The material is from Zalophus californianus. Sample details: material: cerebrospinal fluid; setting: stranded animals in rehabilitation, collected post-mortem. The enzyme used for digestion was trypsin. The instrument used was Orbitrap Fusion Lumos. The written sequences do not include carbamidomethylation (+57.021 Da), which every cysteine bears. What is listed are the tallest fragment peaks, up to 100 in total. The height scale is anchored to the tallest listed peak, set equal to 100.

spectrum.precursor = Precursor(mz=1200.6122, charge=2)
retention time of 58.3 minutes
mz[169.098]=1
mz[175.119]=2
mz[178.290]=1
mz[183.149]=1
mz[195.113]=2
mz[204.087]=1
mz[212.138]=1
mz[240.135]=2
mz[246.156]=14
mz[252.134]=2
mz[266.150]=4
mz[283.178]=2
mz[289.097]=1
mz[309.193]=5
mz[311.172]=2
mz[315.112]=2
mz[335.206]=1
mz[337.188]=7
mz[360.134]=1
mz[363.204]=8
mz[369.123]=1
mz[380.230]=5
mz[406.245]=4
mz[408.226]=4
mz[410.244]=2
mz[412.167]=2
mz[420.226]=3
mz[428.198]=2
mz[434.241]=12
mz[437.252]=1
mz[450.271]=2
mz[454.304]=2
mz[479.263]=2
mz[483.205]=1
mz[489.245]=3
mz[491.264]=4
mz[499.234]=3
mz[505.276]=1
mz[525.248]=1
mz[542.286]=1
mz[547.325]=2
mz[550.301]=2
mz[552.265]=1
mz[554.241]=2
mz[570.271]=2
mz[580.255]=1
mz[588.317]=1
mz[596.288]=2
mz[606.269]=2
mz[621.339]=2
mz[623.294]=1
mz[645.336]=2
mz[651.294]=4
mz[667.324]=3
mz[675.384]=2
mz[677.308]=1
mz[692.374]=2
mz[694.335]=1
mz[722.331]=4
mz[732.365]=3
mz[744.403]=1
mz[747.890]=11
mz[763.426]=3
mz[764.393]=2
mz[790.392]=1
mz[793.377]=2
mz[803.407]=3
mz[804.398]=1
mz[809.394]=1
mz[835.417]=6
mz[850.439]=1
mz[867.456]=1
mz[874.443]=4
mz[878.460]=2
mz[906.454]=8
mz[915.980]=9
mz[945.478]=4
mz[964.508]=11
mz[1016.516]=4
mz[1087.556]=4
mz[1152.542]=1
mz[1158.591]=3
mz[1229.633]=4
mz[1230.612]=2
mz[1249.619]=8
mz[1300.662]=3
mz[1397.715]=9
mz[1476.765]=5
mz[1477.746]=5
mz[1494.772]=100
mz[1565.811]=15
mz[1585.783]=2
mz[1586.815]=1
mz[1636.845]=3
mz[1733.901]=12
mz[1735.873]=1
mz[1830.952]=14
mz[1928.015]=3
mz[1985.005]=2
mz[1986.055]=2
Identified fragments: 1494.772 is y18; 1565.811 is y19; 246.156 is y2; 1830.952 is y22; 434.241 is int PPPAA; 1733.901 is y21; 964.508 is y23 2+; 747.890 is y18 2+; 1397.715 is y17; 915.980 is y22 2+; 363.204 is int PPPA; 906.454 is b10; 337.188 is int PPAA; 835.417 is b9; 1477.746 is y18-NH3; 1476.765 is y18-H2O; 1016.516 is y12; 1087.556 is y13; 1229.633 is y15; 945.478 is y11; 408.226 is int PPAAA; 874.443 is y10; 266.150 is int PPA; 1158.591 is y14; 732.365 is y8; 803.407 is y9; 1636.845 is y20; 667.324 is b7; 1928.015 is y23; 489.245 is y5; 1300.662 is y16; 645.336 is y7; 570.271 is b6; 252.134 is int GPP; 240.135 is int PAA; 195.113 is int PP; 311.172 is int PAAA; 315.112 is int CGP; 412.167 is int CGPP; 175.119 is y1; 479.263 is int PPAAAA; 878.460 is a10; 1985.005 is y24; 169.098 is int PA; 588.317 is y6; 505.276 is int PAAPPA; 867.456 is y21 2+; 552.265 is b6-H2O; 360.134 is int AACG; 289.097 is int ACG
Match: LAACGPPPAAPPAAAAAAAASGVAGDAR (confidence 0.99)
Modifications: only the fixed ones | Theoretical neutral mass: 2399.2016 Da | Mass error: +3.4 ppm | Matched intensity: 76% | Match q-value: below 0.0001 | Protein's organism: Zalophus californianus | Observed mass: 2399.210 Da | Residues the ladder does not order: L1-C4, A24-D26